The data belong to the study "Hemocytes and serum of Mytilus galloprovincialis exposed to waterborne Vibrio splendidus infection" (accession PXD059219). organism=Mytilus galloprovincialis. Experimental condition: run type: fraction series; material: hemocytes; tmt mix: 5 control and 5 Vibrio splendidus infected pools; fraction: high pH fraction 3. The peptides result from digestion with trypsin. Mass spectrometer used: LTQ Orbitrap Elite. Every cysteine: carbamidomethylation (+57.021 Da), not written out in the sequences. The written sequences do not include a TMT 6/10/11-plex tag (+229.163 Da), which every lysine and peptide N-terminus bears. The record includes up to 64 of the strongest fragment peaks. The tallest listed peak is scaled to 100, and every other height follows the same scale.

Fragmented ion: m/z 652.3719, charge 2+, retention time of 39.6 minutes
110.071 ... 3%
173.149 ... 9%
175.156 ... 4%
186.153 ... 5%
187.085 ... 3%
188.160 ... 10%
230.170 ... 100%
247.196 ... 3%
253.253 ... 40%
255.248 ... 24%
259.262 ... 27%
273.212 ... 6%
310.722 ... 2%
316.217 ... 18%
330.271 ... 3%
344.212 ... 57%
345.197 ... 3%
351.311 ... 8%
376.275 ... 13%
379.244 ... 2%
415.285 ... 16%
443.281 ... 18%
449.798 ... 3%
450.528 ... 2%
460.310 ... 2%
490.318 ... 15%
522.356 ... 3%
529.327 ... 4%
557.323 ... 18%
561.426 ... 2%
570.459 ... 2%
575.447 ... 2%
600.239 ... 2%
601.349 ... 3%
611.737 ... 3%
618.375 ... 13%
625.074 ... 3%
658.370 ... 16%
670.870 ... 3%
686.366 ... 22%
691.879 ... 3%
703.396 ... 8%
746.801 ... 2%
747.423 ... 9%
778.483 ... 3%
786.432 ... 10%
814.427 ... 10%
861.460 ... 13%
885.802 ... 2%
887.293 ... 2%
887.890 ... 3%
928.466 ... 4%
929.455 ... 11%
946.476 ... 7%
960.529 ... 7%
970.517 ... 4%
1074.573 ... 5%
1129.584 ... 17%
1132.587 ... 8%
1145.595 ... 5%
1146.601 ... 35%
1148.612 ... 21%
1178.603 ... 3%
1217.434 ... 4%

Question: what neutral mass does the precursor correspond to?
It is 1302.729 Da, since (m/z − 1.00728) × 2 gives that value.

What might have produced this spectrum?
NVNEQNK
Conf.: 0.99

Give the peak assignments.
y(1)+ +K 376.275; y(2)+ +N 490.318; y(3)+ +Q 618.375; y(4)+ +E 747.423; y(5)+ +N 861.460; y(6)+ +V 960.529; b(1)+ +N 344.212; b(2)+ +V 443.281; b(3)+ +N 557.323; b(4)+ +E 686.366; b(5)+ +Q 814.427; b(6)+ +N 928.466; y(3)-NH3+ 601.349; a(1)+ 316.217; a(2)+ 415.285; a(3)+ 529.327; a(4)+ 658.370; a(5)+ 786.432; intact tag 230.170

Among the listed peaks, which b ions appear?
b1, b2, b3, b4, b5 and b6.